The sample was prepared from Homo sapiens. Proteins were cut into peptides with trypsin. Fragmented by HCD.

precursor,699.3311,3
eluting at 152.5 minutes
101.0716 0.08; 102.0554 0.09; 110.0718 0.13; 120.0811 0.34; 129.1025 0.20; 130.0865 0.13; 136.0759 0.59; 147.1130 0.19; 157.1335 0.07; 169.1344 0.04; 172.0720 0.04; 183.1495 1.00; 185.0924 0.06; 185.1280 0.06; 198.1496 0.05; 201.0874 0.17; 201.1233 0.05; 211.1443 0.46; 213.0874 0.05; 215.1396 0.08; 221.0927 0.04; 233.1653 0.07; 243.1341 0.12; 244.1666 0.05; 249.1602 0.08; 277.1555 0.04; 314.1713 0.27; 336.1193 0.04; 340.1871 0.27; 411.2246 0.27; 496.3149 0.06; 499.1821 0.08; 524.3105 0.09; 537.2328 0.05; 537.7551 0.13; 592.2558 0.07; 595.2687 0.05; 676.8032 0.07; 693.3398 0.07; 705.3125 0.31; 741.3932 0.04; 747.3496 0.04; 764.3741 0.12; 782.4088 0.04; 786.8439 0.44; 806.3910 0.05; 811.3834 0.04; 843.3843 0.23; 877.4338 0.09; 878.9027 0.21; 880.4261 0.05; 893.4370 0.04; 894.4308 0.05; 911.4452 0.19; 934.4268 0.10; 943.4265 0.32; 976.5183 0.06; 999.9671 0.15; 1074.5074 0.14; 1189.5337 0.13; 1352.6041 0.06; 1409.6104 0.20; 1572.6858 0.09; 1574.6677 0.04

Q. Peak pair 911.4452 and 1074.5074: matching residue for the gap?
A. gap=163.0622; residue=tyrosine (Y); residue mass=163.0633

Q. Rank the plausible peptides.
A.
#1 PLEALYGYDYFARTC[Carbamidomethyl]EK | 0.99

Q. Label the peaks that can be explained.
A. 102.0554 imm(E), 120.0811 imm(F), 129.1025 y(1)-H2O, 130.0865 y(1)-NH3, 136.0759 imm(Y), 147.1130 y(1), 157.1335 int AL-CO, 183.1495 a(2), 185.1280 int AL, 201.0874 int EA, 211.1443 b(2), 215.1396 int LE-CO, 221.0927 int YG, 243.1341 int LE, 249.1602 int LY-CO, 277.1555 int LY, 314.1713 int LEA, 336.1193 int GYD, 340.1871 b(3), 411.2246 b(4), 496.3149 a(5), 499.1821 int YGYD, 524.3105 b(5), 537.2328 y(4), 537.7551 y(8)++, 595.2687 y(9)++, 676.8032 y(10)++, 693.3398 y(5), 705.3125 y(11)++, 747.3496 y(6)-NH3, 764.3741 y(6), 786.8439 y(12)++, 843.3843 y(13)++, 878.9027 y(14)++, 893.4370 y(7)-H2O, 911.4452 y(7), 934.4268 y(15)-H2O++, 943.4265 y(15)++, 999.9671 y(16)++, 1074.5074 y(8), 1189.5337 y(9), 1352.6041 y(10), 1409.6104 y(11), 1572.6858 y(12)

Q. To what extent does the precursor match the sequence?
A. Theory gives m/z 699.3313; the error is then -0.3 ppm.

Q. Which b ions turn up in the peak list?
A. b2, b3, b4 and b5.